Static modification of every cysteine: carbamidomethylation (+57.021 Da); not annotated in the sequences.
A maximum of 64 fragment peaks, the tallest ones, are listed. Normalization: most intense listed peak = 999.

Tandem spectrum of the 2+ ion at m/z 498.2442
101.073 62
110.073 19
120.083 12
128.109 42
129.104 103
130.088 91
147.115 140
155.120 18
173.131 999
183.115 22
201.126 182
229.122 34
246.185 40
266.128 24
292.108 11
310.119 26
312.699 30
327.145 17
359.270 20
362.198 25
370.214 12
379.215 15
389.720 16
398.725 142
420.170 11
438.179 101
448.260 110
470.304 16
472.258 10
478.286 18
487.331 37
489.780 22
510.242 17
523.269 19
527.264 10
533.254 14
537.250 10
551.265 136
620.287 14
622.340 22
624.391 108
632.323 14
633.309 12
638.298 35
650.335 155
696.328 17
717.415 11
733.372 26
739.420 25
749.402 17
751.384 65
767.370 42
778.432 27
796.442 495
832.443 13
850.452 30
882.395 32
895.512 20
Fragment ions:
201.126  a2
147.115  y1
129.104  y1-H2O
130.088  y1-NH3
767.370  y7
229.122  b2
882.395  y8
696.328  y6
120.083  immonium F
First choice: LDAGEDFTK 90%
Calculated mass: 994.4607 Da
Precursor error: +13.2 ppm
Share of listed intensity explained: 17%
Protein: Foldase protein PrsA (prsA, A0A2R7ZZ56)
Location: 159-167
Order not fixed by the main ion series: G4-T8

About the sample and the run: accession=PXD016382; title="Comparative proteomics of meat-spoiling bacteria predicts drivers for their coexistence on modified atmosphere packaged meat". Conditions of this sample: material: bacterial cells; medium: meat simulation medium; time: exponential growth phase. Digestion of the proteins employed trypsin. These are HCD spectra acquired on Q Exactive HF-X.